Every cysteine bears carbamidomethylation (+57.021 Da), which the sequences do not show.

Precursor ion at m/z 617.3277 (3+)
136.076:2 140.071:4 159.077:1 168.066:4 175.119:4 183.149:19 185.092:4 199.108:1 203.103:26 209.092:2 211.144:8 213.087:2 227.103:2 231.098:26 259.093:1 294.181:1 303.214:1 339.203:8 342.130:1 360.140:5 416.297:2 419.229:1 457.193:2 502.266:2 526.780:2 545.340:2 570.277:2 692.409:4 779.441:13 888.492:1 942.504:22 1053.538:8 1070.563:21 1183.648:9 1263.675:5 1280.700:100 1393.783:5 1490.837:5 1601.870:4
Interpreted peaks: y1 +R 175.119, y2 +K 303.214, y3 +L 416.297, y4 +E 545.340, y5 +F 692.409, y6 +S 779.441, y7 +Y 942.504, y8 +Q 1070.563, y9 +L 1183.648, y10 +P 1280.700, y11 +I 1393.783, y12 +P 1490.837, b2 +TE 231.098, b3 +E 360.140, b4 +P 457.193, b5 +I 570.277, y8-H2O++ 526.780, y10-NH3 1263.675, y13-H2O 1601.870, b2-H2O 213.087, b3-H2O 342.130, a2 203.103, PI-CO internal 183.149, EP-CO internal 199.108, EP-H2O internal 209.092, PI internal 211.144, EP internal 227.103, EE internal 259.093, PLQ internal 339.203, PLQY internal 502.266, immonium Y 136.076
What it could be: {"TEEPIPLQYSFELKR": "99%"}
Modifications: none; Molecular formula: C85H132N20O26; Backbone bonds with an ion: 13 of 14; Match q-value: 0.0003; Protein match: Uncharacterized protein (NCAV_1181, A0A2K5ARR9); Organism: Candidatus Nitrosocaldus; Stretches of unproven order: T1-E2

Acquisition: Species: Candidatus Nitrosocaldus cavascurensis. Sample details: material: cell membrane fraction; medium: freshwater medium with 1 mM ammonium chloride and 1 mM pyruvate; setting: bioreactor batch culture at 68 °C, pH 7.0; extract: n-dodecyl-beta-D-maltoside solubilized membrane proteins, blue-native PAGE gel bands. The proteins underwent trypsin digestion. The instrument used was Q Exactive HF. The software merged each recognised isotope cluster into one peak at charge 1.